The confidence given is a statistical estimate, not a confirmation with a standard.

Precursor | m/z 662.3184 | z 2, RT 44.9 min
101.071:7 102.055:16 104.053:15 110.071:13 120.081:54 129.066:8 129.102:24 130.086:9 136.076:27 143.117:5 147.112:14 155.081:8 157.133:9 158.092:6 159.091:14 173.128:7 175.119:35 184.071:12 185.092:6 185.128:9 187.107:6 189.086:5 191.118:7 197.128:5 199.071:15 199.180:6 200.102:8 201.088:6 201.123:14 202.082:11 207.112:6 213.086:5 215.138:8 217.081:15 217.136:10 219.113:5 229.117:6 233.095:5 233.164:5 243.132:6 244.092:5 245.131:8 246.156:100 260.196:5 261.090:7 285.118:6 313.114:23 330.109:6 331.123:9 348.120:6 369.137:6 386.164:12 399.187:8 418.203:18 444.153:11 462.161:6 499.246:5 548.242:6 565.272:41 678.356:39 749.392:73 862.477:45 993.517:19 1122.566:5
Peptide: GGSEMLAIFGADR
Match probability: 98%
Theoretical neutral mass: 1322.6289 Da; Mass error: -5.0 ppm; Explained intensity: 61%; Bond coverage: 8 of 12; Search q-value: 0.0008; Order not shown by the fragments: G1-S3, G10-D12
Assigned peaks: y1 (175.119), y4 (418.203), y5 (565.272), y6 (678.356), y7 (749.392), y8 (862.477), y9 (993.517), y10 (1122.566), b3 (202.082), b4 (331.123), b5 (462.161), y1-17 (158.092), y5-17 (548.242), b3-18 (184.071), b4-18 (313.114), b5-18 (444.153), GA-28 internal (101.071), GA internal (129.066), LA-28 internal (157.133), LA internal (185.128), SE-28 internal (189.086), SE-18 internal (199.071), SE internal (217.081), ML-28 internal (217.136), EM-28 internal (233.095), GAD internal (244.092), ML internal (245.131), EM internal (261.090), SEM-18 internal (330.109), SEM internal (348.120), immonium E (102.055), immonium M (104.053), immonium F (120.081)

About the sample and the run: Biological source: Prorocentrum donghaiense. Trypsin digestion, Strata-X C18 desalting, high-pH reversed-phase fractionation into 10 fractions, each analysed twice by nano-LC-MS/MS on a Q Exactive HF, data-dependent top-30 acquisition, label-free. Recorded for this sample: material: cells (field phytoplankton); setting: coastal sea, dinoflagellate bloom area; extract: tryptic peptides, high-pH reversed-phase fraction. The digestion used trypsin. Instrument: Q Exactive HF, HCD.